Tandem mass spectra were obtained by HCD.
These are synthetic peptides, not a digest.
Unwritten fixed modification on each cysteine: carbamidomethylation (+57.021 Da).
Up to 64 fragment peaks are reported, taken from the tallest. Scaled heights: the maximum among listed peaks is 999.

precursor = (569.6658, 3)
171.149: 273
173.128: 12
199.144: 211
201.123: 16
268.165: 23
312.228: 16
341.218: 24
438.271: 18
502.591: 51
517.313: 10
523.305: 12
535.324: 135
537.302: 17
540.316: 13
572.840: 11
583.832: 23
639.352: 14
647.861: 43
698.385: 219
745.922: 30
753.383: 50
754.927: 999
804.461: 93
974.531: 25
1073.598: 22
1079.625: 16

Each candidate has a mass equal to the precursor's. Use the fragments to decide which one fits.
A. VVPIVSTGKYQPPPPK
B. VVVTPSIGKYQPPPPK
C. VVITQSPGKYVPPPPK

The answer is C. Match counts for b and y ions: 7 for A, 7 for B and 15 for C.

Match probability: 99%
Interpreted peaks:
m/z 754.927: y14^2+
m/z 171.149: a2
m/z 698.385: y13^2+
m/z 199.144: b2
m/z 535.324: y5
m/z 804.461: y15^2+
m/z 647.861: y12^2+
m/z 745.922: y14-H2O^2+
m/z 341.218: y3
m/z 583.832: y11^2+
m/z 268.165: y5^2+
m/z 1073.598: b10
m/z 438.271: y4
m/z 537.302: b10^2+
m/z 312.228: b3
m/z 1079.625: y10
m/z 639.352: y12-NH3^2+
m/z 540.316: y10^2+